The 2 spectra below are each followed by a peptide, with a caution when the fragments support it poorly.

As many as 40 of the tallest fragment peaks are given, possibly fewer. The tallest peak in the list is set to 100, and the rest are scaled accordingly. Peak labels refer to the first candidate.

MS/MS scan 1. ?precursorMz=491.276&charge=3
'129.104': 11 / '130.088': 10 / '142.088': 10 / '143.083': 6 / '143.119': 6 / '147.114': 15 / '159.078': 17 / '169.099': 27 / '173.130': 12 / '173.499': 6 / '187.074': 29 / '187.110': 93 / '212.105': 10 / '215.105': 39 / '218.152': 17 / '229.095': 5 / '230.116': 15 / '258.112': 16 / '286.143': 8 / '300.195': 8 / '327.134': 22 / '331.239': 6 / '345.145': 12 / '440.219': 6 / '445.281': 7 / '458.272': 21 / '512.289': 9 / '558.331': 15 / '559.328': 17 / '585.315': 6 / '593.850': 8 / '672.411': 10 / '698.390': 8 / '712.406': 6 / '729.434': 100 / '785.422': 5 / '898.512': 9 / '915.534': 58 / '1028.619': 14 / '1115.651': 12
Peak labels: 729.43 y7, 187.11 a2, 915.53 y8, 215.11 b2, 187.07 DA internal, 458.27 y8²⁺, 159.08 AS internal, 559.33 y5, 218.15 y2, 258.11 DAA internal, 147.11 y1, 558.33 y10²⁺, 230.12 AAS internal, 1028.62 y9, 1115.65 y10, 345.15 DAAS internal, 129.10 y1-H2O, 212.11 AAS-H2O internal, 672.41 y6, 130.09 y1-NH3, 898.51 y8-NH3, 593.85 y11²⁺, 300.20 LK[Carboxymethyl] internal, 286.14 b3, 445.28 y4, 712.41 y7-NH3, 143.08 AA internal, 331.24 y3, 229.10 NN internal
Candidate peptides:
#1 VDAASLK[Carboxymethyl]GLNNLAK	0.75
#2 other	0.25

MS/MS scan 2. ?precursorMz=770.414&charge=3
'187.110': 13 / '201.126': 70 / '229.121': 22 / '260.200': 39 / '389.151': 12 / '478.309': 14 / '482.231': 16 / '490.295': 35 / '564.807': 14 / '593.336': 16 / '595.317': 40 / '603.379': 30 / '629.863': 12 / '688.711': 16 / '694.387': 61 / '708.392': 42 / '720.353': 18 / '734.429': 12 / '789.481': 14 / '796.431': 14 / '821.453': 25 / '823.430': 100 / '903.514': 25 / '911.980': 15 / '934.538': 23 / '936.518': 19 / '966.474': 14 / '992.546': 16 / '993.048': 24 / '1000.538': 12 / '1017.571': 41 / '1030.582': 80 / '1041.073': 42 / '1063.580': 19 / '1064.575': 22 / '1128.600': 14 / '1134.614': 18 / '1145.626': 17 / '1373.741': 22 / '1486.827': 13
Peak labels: 823.43 b8, 201.13 a2, 694.39 y18³⁺, 1041.07 y18²⁺, 1017.57 y8, 595.32 PPDTAL internal, 260.20 y2, 490.30 y4, 603.38 y5, 993.05 y17²⁺ 13C, 1373.74 y11, 229.12 b2, 936.52 b9, 1145.63 y9, 992.55 y17²⁺, 482.23 PPDTA internal, 1128.60 y9-NH3, 789.48 y6, 564.81 y9-NH3²⁺, 1486.83 y12, 1000.54 y8-NH3, 629.86 y10²⁺
Candidate peptides:
#1 DLPPDTALLDLQNNK[Carboxymethyl]ITEIK	0.75
#2 other	0.25

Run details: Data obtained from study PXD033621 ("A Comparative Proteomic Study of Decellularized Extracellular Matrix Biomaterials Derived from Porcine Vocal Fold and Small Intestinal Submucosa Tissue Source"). The biological material was derived from Sus scrofa. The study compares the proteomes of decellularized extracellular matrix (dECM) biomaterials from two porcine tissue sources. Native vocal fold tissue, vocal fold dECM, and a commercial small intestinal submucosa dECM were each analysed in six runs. Conditions of this sample: material: small intestinal submucosa; treatment: decellularized (commercial). Proteins were digested with trypsin. Source instrument: Orbitrap Fusion.